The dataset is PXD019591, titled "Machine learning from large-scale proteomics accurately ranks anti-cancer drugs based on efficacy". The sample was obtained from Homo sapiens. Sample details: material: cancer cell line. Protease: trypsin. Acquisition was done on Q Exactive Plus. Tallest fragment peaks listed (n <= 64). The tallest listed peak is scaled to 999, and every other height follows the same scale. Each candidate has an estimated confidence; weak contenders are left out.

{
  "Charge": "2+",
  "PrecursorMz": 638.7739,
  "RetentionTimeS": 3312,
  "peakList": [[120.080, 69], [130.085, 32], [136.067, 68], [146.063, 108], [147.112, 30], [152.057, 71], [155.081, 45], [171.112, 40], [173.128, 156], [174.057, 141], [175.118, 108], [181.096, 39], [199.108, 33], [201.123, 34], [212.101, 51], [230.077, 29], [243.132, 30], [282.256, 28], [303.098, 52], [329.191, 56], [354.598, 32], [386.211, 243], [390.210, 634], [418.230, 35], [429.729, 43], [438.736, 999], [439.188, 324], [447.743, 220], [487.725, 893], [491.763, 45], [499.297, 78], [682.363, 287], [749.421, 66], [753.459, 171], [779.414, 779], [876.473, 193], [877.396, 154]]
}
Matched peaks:
  175.118 y1
  329.191 y3
  386.211 y4
  499.297 y5
  877.396 y9
  487.725 y10(2+)
  174.057 b1
  303.098 b2
  682.363 y8-98
  779.414 y9-98
  390.210 y9-98(2+)
  876.473 y10-98
  438.736 y10-98(2+)
  146.063 a1
  155.081 int(PG)
  171.112 int(LG)
  212.101 int(PGG)
Interpretation: [+42.0106]-MEPPGGS[+79.9663]LGPGR
Confidence: 0.99
Other candidates: nothing close
PTMs: acetylation on the N-terminus and phosphorylation on S7
Elemental formula: C50H82N15O20PS
Precursor mass error: +1.1 ppm
Share of listed intensity explained: 76%
Bond coverage: 7 of 11
Precursor neutral mass: 1275.533 Da